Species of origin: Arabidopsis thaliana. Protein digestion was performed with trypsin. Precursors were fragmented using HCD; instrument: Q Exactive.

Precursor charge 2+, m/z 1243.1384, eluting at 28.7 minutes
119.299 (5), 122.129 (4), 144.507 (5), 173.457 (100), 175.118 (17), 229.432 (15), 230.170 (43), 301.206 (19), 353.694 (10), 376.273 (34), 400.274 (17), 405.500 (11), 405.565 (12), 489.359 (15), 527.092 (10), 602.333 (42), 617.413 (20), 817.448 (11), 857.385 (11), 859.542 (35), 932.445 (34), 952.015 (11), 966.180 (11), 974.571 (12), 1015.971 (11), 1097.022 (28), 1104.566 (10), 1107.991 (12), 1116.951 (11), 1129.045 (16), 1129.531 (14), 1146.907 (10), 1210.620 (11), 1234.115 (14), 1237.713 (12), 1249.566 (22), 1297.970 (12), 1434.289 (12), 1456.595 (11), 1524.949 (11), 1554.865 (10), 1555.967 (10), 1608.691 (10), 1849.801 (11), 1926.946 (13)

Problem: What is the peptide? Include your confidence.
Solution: [TMT6plex]-AVSDSQDTTDYVDLEQLK[TMT6plex] 99%

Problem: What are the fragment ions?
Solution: {"230.170": "cleaved tag", "602.333": "b4", "859.542": "y5", "932.445": "b7", "376.273": "y1", "1249.566": "b10", "617.413": "y3", "301.206": "b1", "400.274": "b2", "489.359": "y2", "1234.115": "precursor-H2O 2+", "974.571": "y6"}